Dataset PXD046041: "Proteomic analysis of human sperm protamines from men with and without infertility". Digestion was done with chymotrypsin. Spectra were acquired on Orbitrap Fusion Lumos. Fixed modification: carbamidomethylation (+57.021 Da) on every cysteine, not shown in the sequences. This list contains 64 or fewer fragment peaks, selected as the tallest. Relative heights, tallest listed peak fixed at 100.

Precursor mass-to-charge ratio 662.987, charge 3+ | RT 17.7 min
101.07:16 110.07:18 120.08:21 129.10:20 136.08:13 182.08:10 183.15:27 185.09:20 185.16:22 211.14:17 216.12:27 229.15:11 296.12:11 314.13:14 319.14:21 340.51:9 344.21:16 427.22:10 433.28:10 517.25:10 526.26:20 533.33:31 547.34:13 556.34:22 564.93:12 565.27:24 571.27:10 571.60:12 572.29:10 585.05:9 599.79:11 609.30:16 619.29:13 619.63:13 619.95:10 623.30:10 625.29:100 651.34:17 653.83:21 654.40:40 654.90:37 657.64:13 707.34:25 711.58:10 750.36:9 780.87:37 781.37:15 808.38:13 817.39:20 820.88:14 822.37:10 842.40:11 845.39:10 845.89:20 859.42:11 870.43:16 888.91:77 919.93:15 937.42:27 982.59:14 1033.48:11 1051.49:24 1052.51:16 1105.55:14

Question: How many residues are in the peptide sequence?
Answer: 17 amino acid residues.

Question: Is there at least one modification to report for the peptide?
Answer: Nope.

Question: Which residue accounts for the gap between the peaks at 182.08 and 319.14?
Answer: Observed 137.06, residue mass 137.06, matched to histidine (H).

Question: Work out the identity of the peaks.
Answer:
| m/z | ion |
|---|---|
| 182.08 | y1 |
| 319.14 | y2 |
| 817.39 | y7 |
| 1051.49 | y9 |
| 526.26 | y9++ |
| 599.79 | y10++ |
| 707.34 | y12++ |
| 780.87 | y13++ |
| 845.39 | y14++ |
| 888.91 | y15++ |
| 937.42 | y16++ |
| 625.29 | y16+++ |
| 211.14 | b2 |
| 427.22 | b4 |
| 1033.48 | b9 |
| 183.15 | a2 |
| 296.12 | internal PSE-H2O |
| 314.13 | internal PSE |
| 101.07 | imm. Q |
| 110.07 | imm. H |
| 120.08 | imm. F |
| 136.08 | imm. Y |
| 845.89 | y14++ M+1 |

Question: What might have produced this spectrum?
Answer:
* LPSEFSQFPHGQKGQHY [99%]